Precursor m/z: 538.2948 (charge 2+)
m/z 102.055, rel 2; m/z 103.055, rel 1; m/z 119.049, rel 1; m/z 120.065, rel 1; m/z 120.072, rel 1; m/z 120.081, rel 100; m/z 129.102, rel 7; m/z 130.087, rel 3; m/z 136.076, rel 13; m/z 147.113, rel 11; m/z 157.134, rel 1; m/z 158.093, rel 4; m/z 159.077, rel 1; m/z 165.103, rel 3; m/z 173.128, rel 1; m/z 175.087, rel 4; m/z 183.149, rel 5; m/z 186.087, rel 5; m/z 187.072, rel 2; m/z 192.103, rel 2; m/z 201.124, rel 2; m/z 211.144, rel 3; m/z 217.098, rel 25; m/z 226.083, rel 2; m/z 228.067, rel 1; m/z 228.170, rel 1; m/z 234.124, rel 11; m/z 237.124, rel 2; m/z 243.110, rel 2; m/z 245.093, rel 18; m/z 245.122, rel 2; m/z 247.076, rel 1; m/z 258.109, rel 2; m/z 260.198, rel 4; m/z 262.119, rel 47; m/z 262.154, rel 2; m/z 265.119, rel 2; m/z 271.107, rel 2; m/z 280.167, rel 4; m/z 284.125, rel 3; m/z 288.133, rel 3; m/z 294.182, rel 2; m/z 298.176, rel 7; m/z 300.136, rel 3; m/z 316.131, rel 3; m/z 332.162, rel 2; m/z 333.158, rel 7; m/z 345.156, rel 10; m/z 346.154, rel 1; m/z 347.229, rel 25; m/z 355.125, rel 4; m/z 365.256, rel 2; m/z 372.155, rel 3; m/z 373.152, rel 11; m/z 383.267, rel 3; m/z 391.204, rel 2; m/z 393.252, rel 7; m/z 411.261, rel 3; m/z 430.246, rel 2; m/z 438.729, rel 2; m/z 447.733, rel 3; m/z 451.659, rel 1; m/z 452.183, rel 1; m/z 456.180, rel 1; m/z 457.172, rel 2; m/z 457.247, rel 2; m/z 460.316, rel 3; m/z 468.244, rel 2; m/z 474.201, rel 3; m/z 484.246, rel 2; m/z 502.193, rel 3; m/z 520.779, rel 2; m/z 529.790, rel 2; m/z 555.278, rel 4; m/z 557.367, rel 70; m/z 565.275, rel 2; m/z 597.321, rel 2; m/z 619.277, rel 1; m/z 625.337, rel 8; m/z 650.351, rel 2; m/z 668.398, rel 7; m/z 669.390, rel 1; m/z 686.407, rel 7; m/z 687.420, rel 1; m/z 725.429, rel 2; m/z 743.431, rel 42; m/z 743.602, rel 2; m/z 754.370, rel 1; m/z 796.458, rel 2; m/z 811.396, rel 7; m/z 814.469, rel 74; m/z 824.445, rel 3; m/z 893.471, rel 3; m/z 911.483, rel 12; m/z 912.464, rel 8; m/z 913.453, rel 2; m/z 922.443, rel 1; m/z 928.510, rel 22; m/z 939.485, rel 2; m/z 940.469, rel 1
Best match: FNAGEPISIK, 0.99
PTMs: none; Calculated mass: 1074.5710 Da; Precursor mass error: +3.8 ppm; Explained intensity: 74%; Backbone bonds with an ion: 9 of 9; Protein's organism: Methanococcus maripaludis; Neutral mass: 1074.575 Da
Annotation: 102.055 -> imm E, 120.081 -> imm F, 129.102 -> y1-H2O+, 130.087 -> y1-NH3+, 147.113 -> y1+, 158.093 -> internal-NA-CO, 159.077 -> internal-GE-CO, 173.128 -> internal-IS-CO, 183.149 -> internal-PI-CO, 186.087 -> internal-NA, 187.072 -> internal-GE, 201.124 -> internal-IS, 211.144 -> internal-PI, 234.124 -> a2+, 243.110 -> internal-NAG, 245.093 -> b2-NH3+, 258.109 -> internal-AGE, 260.198 -> y2+, 262.119 -> b2+, 280.167 -> internal-PIS-H2O, 284.125 -> internal-GEP, 298.176 -> internal-PIS, 316.131 -> b3-NH3+, 333.158 -> b3+, 347.229 -> y3+, 372.155 -> internal-NAGE, 373.152 -> b4-NH3+, 411.261 -> internal-PISI, 460.316 -> y4+, 502.193 -> b5-NH3+, 557.367 -> y5+, 668.398 -> y6-H2O+, 686.407 -> y6+, 743.431 -> y7+, 796.458 -> y8-H2O+, 814.469 -> y8+, 911.483 -> y9-NH3+, 928.510 -> y9+

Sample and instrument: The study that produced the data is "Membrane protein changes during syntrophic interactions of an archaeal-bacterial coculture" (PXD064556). The study's record names Nitratidesulfovibrio vulgaris str. Hildenborough and Methanococcus maripaludis S2. Experimental condition: treatment: monoculture; material: whole cells; medium: CCMA medium, anaerobic, 37 °C; time: stationary phase. The protease used was trypsin. Fragmentation: HCD; instrument: Orbitrap Exploris 480.